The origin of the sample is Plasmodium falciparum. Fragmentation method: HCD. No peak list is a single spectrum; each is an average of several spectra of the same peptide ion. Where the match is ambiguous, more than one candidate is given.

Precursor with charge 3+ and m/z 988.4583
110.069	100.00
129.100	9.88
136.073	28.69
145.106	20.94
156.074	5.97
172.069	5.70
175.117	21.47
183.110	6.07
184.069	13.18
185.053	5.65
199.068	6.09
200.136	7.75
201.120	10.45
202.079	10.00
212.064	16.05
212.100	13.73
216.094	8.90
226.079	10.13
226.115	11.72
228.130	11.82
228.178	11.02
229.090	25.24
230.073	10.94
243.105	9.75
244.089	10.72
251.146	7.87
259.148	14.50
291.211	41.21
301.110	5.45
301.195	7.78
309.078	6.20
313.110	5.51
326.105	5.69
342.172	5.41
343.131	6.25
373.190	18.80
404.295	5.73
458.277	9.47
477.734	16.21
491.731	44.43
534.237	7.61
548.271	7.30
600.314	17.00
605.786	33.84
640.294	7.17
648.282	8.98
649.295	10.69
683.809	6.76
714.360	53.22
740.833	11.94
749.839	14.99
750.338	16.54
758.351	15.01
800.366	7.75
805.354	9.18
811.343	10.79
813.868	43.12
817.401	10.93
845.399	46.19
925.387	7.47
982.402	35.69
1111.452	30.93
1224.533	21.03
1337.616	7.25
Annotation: y1 +R 175.12, y4 +NMN 534.24, y5 +N 648.28, y6 +Y 811.34, y7 +N 925.39, y8 +G 982.40, y9 +E 1111.45, y10 +I 1224.53, y11 +L 1337.62, b1 +(+144.10)-N 259.15, b2 +N 373.19, b4 +IN 600.31, b5 +N 714.36, b6 +M 845.40, b7++ +H 491.73, b8++ +I 548.27, b9++ +D 605.79, b10++ +S 649.30, b12++ +SN 749.84, b13++ +Q 813.87, b10-H2O++ 640.29, b11-H2O++ 683.81, b12-H2O++ 740.83, b13-NH3++ 805.35, a3 458.28, a6 817.40, internal-GN 172.07, internal-SN-H2O 184.07, internal-NI-CO 200.14, internal-SN 202.08, internal-NI 228.13, internal-NN 229.09, internal-NQ 243.11, internal-HI 251.15, internal-EGN 301.11, internal-NIN 342.17, immonium H 110.07, immonium Y 136.07, cleaved tag 145.11, b12++ M+1 750.34
ID: (+144.10)-NNINNMHIDSSNQLIEGNYNNMNR (prob. 99%)
Modified residues: an iTRAQ 4-plex tag on the N-terminus
Backbone bonds with an ion: 19 of 23
Order not fixed by the main ion series: I3-N4, S11-N12, N21-N23